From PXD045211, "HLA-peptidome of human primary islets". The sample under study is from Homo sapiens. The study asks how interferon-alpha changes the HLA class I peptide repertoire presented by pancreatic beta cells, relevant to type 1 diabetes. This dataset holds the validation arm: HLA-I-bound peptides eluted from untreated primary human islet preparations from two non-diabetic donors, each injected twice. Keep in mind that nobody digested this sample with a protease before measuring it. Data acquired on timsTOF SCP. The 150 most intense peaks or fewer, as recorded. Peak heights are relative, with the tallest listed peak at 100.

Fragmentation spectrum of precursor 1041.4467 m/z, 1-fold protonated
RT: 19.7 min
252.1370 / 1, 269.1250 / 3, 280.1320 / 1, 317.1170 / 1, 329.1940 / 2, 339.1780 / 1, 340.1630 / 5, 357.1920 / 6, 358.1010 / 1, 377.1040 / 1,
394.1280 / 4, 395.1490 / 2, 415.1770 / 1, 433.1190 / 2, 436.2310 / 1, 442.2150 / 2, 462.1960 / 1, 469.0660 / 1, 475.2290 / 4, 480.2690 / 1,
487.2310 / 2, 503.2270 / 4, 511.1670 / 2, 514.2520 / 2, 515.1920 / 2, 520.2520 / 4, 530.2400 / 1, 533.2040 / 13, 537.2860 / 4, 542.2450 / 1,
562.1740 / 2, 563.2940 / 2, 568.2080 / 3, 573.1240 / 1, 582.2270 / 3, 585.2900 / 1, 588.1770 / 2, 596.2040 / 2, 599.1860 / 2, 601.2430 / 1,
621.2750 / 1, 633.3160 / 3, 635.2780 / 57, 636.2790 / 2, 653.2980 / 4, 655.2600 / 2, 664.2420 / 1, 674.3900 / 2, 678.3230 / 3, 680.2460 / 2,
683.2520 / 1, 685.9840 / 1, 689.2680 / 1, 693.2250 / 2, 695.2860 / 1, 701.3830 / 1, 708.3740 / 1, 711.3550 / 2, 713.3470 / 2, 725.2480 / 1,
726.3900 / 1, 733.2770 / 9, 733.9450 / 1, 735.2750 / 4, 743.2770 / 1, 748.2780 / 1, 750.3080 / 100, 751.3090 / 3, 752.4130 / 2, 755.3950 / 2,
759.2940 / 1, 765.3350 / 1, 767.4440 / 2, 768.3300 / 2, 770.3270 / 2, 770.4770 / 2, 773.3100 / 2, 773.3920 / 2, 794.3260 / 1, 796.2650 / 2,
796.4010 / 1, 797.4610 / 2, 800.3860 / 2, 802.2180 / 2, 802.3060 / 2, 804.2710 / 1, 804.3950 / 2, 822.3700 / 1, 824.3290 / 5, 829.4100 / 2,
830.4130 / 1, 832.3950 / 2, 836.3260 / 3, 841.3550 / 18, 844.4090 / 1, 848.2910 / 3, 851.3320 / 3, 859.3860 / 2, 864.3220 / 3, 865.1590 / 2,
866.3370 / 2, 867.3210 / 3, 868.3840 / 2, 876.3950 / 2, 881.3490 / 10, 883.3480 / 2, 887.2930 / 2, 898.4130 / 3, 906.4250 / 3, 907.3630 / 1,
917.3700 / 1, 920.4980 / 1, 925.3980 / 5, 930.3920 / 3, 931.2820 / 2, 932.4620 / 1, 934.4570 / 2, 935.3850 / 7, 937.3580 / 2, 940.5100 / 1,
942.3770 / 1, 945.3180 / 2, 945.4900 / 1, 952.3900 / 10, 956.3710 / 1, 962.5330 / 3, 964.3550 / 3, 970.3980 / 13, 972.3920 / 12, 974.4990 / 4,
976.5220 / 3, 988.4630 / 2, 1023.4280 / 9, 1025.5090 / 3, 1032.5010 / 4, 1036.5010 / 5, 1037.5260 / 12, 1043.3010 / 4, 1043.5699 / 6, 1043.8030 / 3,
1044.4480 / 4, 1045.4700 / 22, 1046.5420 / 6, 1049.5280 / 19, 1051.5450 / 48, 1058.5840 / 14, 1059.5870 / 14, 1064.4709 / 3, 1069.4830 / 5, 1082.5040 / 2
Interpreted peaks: 329.1940 -> a3, 357.1920 -> b3, 394.1280 -> int YDD, 503.2270 -> b4-17, 520.2520 -> b4, 635.2780 -> b5, 636.2790 -> b5 M+1, 733.2770 -> b6-17, 750.3080 -> b6, 751.3090 -> b6 M+1, 824.3290 -> y7-17, 841.3550 -> y7, 864.3220 -> b7-17, 881.3490 -> b7, 952.3900 -> b8, 970.3980 -> y8, 1023.4280 -> precursor-18
Call: AERYDDMAA (firm, 99%)
PTMs: none
Molecular formula: C42H64N12O17S
Calculated mass: 1040.4233 Da
Error: +15.5 ppm
Intensity explained: 38%
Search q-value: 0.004
Neutral mass: 1040.439 Da
Order taken from the database: none